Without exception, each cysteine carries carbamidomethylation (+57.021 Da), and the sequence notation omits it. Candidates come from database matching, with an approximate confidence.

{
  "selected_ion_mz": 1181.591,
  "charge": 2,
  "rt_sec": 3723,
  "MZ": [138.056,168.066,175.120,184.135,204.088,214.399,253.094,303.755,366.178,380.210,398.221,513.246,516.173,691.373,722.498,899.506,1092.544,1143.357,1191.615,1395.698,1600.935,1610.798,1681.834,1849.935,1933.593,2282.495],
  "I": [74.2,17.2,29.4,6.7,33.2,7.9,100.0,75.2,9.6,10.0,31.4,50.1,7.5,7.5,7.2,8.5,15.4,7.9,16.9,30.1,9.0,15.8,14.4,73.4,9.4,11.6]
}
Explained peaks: 175.120 is y(1) +R, 691.373 is y(6), 1092.544 is y(10), 1191.615 is y(11) +V, 1395.698 is y(13) +GF, 1610.798 is y(15) +SQ, 1681.834 is y(16) +A, 1849.935 is y(18) +PA, 398.221 is b(3) +FLH, 513.246 is b(4) +D, 380.210 is b(3)-H2O, 253.094 is HD internal, 366.178 is LHD internal
Top hit: FLHDPAASQGFVGCALSSTIQR
How sure: highly likely
Other candidates: none close
PTMs: only the fixed ones
Calculated monoisotopic mass: 2361.1536 Da
Bonds covered: 9 of 21
Taxon: Equus caballus

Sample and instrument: The sample originates from Equus caballus. Experimental condition: material: dental pulp of cheek tooth; extract: guanidine hydrochloride extract. Proteins were digested with trypsin. Instrument used: Q Exactive HF.